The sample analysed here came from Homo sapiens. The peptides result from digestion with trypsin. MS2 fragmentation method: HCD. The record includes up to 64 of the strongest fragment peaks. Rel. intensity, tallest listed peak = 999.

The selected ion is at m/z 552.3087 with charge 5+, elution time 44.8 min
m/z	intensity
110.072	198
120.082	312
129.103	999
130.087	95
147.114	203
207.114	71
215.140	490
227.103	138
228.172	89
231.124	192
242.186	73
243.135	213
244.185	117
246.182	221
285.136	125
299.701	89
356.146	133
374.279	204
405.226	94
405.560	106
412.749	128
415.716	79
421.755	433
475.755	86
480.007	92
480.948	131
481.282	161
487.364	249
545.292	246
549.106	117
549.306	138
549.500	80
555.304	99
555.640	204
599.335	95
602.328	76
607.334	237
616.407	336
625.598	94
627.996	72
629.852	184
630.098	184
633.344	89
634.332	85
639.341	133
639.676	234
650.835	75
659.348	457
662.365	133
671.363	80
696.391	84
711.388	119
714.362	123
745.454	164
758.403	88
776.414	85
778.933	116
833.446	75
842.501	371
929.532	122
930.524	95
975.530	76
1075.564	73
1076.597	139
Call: LEKDRFSVNLDVKHFSPEELKVK
Confidence in the match: 99%
Other candidates: nothing close
PTMs: none
Mass error: +7.6 ppm
Intensity explained: 72%
Cleavages seen: 14 of 22
Organism: Homo sapiens
Observed mass: 2756.507 Da
Fragment assignments:
110.072	198	immonium H
120.082	312	immonium F
129.103	999	y1-H2O
130.087	95	y1-NH3
147.114	203	y1
207.114	71	n/a
215.140	490	a2
227.103	138	internal PE
228.172	89	y2-H2O
231.124	192	n/a
242.186	73	internal LK
243.135	213	b2
244.185	117	y4(2+)
246.182	221	y2
285.136	125	internal HF
299.701	89	y5-H2O(2+)
356.146	133	internal PEE
374.279	204	y3
405.226	94	y10(3+)
405.560	106	y10(3+) isotope
412.749	128	y7-H2O(2+)
415.716	79	n/a
421.755	433	y7(2+)
475.755	86	n/a
480.007	92	n/a
480.948	131	y12(3+)
481.282	161	y12(3+) isotope
487.364	249	y4
545.292	246	b9(2+)
549.106	117	n/a
549.306	138	n/a
549.500	80	n/a
555.304	99	n/a
555.640	204	n/a
599.335	95	n/a
602.328	76	n/a
607.334	237	y10(2+)
616.407	336	y5
625.598	94	n/a
627.996	72	n/a
629.852	184	n/a
630.098	184	n/a
633.344	89	n/a
634.332	85	n/a
639.341	133	b16(3+)
639.676	234	b16(3+) isotope
650.835	75	b11-NH3(2+)
659.348	457	b11(2+)
662.365	133	n/a
671.363	80	n/a
696.391	84	internal PEELKV
711.388	119	n/a
714.362	123	n/a
745.454	164	y6
758.403	88	n/a
776.414	85	n/a
778.933	116	n/a
833.446	75	n/a
842.501	371	y7
929.532	122	y8
930.524	95	n/a
975.530	76	b8
1075.564	73	n/a
1076.597	139	y9